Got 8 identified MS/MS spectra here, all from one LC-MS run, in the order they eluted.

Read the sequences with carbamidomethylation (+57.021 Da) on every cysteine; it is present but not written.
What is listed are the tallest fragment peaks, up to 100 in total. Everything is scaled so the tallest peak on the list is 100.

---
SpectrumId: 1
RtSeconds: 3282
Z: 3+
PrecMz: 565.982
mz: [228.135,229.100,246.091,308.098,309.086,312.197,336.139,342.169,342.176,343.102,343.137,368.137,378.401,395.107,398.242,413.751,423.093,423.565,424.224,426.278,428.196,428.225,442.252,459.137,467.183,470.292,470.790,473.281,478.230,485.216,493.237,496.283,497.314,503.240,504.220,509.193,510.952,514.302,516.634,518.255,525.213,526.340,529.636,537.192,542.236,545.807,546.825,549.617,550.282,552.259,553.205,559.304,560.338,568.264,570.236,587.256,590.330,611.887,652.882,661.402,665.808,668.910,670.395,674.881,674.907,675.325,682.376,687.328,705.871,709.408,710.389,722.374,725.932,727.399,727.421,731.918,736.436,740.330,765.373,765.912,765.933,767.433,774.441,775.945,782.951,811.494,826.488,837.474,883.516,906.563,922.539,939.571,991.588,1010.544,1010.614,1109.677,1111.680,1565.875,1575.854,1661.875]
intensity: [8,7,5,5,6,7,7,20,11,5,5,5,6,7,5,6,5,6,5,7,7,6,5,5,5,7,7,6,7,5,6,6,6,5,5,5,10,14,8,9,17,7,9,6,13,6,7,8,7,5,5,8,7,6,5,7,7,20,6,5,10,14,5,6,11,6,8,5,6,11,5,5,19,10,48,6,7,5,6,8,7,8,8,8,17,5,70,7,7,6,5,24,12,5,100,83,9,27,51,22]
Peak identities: 228.135 = int. NI | 246.091 = b2 | 342.176 = int. NNI | 343.102 = b3-17 | 343.137 = int. NNN | 398.242 = int. NIVA | 413.751 = y8^2 | 470.292 = y9^2 | 470.790 = y9^2 iso1 | 514.302 = y5 | 546.825 = y11-17^2 | 570.236 = b5-17 | 587.256 = b5 | 611.887 = y12^2 | 668.910 = y13^2 | 670.395 = y6 | 710.389 = y7-17 | 725.932 = y14^2 | 727.421 = y7 | 740.330 = b7-17 | 774.441 = y15-17^2 | 782.951 = y15^2 | 826.488 = y8 | 922.539 = y9-17 | 939.571 = y9 | 1010.614 = y10 | 1109.677 = y11
Proposed sequence: MNNNIVAIVGRPNVGK
Estimated confidence: high
Formula: C72H126N24O21S | Protein: GTPase Der (der, A5FIR0) | Organism: Flavobacterium johnsoniae

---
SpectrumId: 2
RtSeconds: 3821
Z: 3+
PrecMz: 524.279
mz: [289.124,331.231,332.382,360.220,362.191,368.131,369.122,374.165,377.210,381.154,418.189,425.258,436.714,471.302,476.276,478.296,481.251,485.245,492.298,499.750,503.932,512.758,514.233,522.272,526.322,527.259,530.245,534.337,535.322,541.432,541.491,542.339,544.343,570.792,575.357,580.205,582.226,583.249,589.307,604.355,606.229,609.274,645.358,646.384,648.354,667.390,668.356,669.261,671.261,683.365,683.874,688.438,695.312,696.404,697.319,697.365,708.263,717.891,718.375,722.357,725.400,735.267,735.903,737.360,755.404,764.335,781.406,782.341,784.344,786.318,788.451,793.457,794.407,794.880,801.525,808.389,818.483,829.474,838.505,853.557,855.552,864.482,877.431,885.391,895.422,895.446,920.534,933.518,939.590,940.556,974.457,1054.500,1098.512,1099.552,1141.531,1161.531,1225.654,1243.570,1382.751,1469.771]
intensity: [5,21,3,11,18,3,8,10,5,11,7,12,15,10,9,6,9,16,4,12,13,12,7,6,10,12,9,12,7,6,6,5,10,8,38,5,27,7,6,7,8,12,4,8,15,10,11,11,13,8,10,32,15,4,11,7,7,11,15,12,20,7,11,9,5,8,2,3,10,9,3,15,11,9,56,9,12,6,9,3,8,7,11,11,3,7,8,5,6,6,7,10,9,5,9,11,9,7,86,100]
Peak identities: 331.231 = y3 | 381.154 = int. DQH | 478.296 = y4 | 575.357 = y5 | 648.354 = y11^2 | 683.365 = y12-17^2 | 688.438 = y6 | 801.525 = y7 | 1382.751 = y12 | 1469.771 = y13
Proposed sequence: TSSNDQHLLPFLAK
Estimated confidence: high
Formula: C70H111N19O22

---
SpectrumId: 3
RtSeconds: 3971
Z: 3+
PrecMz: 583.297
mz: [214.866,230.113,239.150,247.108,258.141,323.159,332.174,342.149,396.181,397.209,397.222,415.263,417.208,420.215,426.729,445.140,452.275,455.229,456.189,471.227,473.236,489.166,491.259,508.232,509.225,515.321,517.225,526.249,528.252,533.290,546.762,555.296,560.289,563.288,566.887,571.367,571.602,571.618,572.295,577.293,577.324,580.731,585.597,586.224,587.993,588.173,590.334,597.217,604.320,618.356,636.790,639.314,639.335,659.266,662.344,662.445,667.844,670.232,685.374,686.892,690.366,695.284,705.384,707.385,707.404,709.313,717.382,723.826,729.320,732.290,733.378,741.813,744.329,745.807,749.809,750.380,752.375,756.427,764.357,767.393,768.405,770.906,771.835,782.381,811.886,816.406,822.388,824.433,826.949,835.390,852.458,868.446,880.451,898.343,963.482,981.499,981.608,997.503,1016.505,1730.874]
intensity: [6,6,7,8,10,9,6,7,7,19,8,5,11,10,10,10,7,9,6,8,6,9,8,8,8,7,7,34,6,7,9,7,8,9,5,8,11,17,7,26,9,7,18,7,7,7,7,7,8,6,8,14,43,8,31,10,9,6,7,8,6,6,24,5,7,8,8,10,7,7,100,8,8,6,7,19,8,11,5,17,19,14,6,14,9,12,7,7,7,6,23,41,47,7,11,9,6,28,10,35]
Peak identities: 230.113 = int. TQ | 239.150 = b2-17 | 323.159 = b5-17^2 | 397.209 = y3 | 491.259 = b8^2 | 508.232 = y4-18 | 509.225 = y4-17 | 526.249 = y4 | 546.762 = b9-17^2 | 563.288 = y10-18^2 | 572.295 = y10^2 | 577.293 = prec-18^3 | 639.335 = y5 | 662.344 = b5 | 705.384 = a6 | 733.378 = b6 | 750.380 = y6-17 | 767.393 = y6 | 816.406 = y13-17^2 | 852.458 = a7 | 868.446 = y7 | 880.451 = b7 | 963.482 = b8-18 | 981.499 = b8 | 997.503 = y8-18
Proposed sequence: VRWYGAFTQLEYSK
Estimated confidence: high
Formula: C83H118N20O22

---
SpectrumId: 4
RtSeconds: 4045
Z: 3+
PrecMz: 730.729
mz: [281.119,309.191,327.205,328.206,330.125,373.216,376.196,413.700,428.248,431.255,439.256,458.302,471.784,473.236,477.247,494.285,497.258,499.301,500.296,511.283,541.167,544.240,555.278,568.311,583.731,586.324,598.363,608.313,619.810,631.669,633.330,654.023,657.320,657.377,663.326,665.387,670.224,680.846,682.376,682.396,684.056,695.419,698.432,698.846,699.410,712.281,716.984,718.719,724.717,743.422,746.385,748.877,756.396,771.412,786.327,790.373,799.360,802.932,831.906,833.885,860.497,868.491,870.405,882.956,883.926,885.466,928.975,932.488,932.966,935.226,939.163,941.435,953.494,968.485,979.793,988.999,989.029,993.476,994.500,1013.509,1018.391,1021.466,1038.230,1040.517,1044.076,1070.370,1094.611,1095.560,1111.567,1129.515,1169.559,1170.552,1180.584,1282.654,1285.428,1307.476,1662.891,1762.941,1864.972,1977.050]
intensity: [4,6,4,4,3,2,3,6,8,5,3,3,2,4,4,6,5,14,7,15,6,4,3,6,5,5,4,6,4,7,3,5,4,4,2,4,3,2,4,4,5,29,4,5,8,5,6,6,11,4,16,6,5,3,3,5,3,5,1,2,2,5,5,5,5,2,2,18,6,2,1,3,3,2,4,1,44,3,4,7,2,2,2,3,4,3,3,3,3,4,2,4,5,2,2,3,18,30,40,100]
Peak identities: 309.191 = b3-18 | 327.205 = b3 | 428.248 = b4 | 499.301 = y4 | 511.283 = b5-18 | 568.311 = b6-18 | 586.324 = b6 | 598.363 = y5 | 682.376 = b7-17 | 695.419 = y6 | 698.846 = b13^2 | 699.410 = b7 | 724.717 = prec-18^3 | 746.385 = y13^2 | 802.932 = y14^2 | 932.488 = y17^2 | 989.029 = y18^2 | 1094.611 = y10 | 1762.941 = y16 | 1977.050 = y18
Proposed sequence: NVLTTGIPYHGNEVPVPLNR
Estimated confidence: high
Formula: C98H156N28O29 | Protein: histidine kinase (SAMN05444388_102406, A0A1M5J6Y5) | Organism: Flavobacterium johnsoniae

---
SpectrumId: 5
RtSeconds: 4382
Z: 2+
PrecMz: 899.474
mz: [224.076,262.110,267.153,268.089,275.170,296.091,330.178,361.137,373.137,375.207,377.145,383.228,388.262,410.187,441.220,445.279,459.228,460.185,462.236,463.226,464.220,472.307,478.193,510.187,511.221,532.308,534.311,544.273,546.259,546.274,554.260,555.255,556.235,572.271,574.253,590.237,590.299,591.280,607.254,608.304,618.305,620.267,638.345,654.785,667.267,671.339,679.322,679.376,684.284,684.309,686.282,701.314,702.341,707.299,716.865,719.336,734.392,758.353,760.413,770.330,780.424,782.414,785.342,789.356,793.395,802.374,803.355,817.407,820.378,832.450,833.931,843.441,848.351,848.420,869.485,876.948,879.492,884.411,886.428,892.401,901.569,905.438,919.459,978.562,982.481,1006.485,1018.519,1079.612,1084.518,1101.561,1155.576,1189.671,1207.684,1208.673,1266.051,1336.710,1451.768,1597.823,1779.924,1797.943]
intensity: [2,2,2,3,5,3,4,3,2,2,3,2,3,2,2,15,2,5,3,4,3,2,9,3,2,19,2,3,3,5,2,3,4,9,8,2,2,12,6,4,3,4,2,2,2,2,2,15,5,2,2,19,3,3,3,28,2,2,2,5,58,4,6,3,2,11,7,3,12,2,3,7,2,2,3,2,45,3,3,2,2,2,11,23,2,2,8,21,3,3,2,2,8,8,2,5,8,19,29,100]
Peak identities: 275.170 = y2 | 330.178 = b3-18 | 445.279 = y4 | 462.236 = b4 | 478.193 = int. SFNE | 532.308 = y5 | 574.253 = b5-17 | 591.280 = b5 | 679.376 = y6 | 719.336 = b6 | 780.424 = y7 | 802.374 = b7-18 | 803.355 = b7-17 | 820.378 = b7 | 833.931 = y15-18^2 | 879.492 = y8 | 919.459 = b8 | 978.562 = y9 | 1018.519 = b9 | 1079.612 = y10 | 1101.561 = b10-18 | 1189.671 = y11-18 | 1207.684 = y11 | 1336.710 = y12 | 1597.823 = y14 | 1797.943 = prec
Proposed sequence: ISFNEQTVVTFSGLQK
Estimated confidence: high
Formula: C81H128N20O26

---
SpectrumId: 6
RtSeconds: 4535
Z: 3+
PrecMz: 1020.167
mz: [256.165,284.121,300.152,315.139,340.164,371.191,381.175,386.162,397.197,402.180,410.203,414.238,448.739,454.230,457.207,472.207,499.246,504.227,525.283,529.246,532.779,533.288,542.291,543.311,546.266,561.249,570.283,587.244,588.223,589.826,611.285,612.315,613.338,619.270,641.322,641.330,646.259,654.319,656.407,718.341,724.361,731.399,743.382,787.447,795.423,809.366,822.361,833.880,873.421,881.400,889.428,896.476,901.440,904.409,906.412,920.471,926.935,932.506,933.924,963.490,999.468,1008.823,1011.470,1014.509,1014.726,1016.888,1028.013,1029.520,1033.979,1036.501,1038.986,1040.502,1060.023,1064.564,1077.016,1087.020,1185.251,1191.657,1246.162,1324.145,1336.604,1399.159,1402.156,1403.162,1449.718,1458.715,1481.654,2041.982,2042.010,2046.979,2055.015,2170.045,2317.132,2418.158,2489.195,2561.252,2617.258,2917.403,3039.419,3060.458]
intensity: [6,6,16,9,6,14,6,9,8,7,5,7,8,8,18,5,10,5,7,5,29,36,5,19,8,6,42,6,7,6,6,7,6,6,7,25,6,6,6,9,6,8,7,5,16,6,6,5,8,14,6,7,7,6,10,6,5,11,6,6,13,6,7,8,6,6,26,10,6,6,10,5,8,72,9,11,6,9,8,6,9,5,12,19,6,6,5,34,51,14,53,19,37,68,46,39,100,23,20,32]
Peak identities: 256.165 = b3 | 371.191 = b4 | 448.739 = y8^2 | 457.207 = int. NDIN | 499.246 = b6 | 532.779 = y10^2 | 542.291 = a7 | 570.283 = b7 | 641.322 = b8 | 724.361 = b9-18 | 731.399 = y14^2 | 795.423 = y7 | 889.428 = b10 | 896.476 = y8 | 1014.509 = prec-17^3 | 1064.564 = y10 | 1077.016 = y20-17^2 | 1402.156 = y27^2 | 1449.718 = y28-18^2 | 1458.715 = y28^2 | 2170.045 = y20 | 2317.132 = y21 | 2418.158 = y22 | 2489.195 = y23 | 2617.258 = y25
Proposed sequence: AALDAGAATFMNSFNDINGIPATGNAHLQR
Estimated confidence: fairly high
Formula: C131H204N40O43S | Protein: Periplasmic beta-glucosidase (SAMN05444388_101366, A0A1M5GDM2) | Organism: Flavobacterium johnsoniae
Probably mixed in: EVQDFVYNNFEIPADLK (2+), giving 472.207 = b4 | 543.311 = y5 | 619.270 = b5 | 718.341 = b6 | 881.400 = b7 | 932.506 = y8

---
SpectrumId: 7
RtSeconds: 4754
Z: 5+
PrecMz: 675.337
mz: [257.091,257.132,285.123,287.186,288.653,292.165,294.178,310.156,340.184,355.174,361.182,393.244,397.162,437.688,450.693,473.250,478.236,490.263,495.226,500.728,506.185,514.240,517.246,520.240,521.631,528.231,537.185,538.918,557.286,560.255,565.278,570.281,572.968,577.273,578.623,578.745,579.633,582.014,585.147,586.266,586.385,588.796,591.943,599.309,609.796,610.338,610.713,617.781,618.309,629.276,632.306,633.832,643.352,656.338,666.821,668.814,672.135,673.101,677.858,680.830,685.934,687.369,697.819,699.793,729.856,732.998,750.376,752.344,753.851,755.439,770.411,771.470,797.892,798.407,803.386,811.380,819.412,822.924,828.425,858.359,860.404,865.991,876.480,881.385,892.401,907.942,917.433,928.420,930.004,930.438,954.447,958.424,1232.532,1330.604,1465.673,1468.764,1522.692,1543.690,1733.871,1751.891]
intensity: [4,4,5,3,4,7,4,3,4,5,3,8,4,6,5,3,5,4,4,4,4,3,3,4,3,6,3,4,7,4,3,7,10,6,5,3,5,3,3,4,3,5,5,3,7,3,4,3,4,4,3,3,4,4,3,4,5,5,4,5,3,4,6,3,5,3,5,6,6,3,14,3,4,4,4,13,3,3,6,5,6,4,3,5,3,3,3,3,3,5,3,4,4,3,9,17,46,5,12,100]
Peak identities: 292.165 = b2 | 294.178 = y2 | 393.244 = y3 | 478.236 = b3 | 490.263 = y13^3 | 514.240 = int. FQHT | 565.278 = b4 | 633.832 = y11-18^2 | 677.858 = y12-17^2 | 697.819 = b12^2 | 770.411 = y14^2 | 811.380 = b15^2 | 819.412 = y15-17^2 | 917.433 = b17^2 | 1465.673 = b13 | 1468.764 = y13 | 1522.692 = b14 | 1733.871 = y16-18 | 1751.891 = y16
Proposed sequence: YKWSVSGDREDAAGVPDAPSHFQHTAGLVFK
Estimated confidence: fairly high
Formula: C152H222N42O46 | Protein: Cell envelope biogenesis protein OmpA (BKM63_04650, A0A1J7CPQ2) | Organism: Flavobacterium johnsoniae

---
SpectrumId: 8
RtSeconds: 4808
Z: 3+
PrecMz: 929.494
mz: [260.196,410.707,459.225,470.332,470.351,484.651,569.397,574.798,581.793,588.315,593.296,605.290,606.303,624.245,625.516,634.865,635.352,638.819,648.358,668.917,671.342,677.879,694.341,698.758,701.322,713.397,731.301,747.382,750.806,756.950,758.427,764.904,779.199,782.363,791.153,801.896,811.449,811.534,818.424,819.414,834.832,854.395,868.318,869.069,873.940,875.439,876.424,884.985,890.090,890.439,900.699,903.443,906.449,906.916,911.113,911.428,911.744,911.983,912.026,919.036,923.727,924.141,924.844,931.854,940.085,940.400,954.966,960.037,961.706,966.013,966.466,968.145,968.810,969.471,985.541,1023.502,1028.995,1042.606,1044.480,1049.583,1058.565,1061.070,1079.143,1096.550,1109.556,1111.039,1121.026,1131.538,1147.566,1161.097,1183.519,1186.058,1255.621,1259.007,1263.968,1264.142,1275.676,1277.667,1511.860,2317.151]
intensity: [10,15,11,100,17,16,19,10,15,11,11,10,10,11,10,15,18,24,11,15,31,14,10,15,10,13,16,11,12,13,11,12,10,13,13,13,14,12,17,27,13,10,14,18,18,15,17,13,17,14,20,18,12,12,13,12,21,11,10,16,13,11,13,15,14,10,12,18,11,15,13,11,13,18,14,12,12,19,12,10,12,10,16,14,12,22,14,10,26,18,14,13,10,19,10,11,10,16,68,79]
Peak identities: 260.196 = y2 | 470.332 = y4 | 569.397 = y5 | 671.342 = b6 | 701.322 = int. PFNLND | 811.449 = y14-18^2 | 811.534 = y7 | 818.424 = b7 | 873.940 = b15^2 | 884.985 = y15^2 | 1044.480 = b18-17^2 | 1049.583 = y18-18^2 | 1058.565 = y18^2 | 1109.556 = b19^2 | 1147.566 = b10 | 1255.621 = b22-17^2 | 1264.142 = b22^2 | 1511.860 = y13 | 2317.151 = b20
Proposed sequence: SRNEAIFLSEQPFNLNDEIVPLIK
Estimated confidence: fairly high
Formula: C126H200N32O39

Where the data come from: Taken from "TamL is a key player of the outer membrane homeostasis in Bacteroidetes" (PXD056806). Sample: Flavobacterium johnsoniae. Sample conditions: medium: CYE medium. The digestion used trypsin. The spectra were recorded on timsTOF Pro.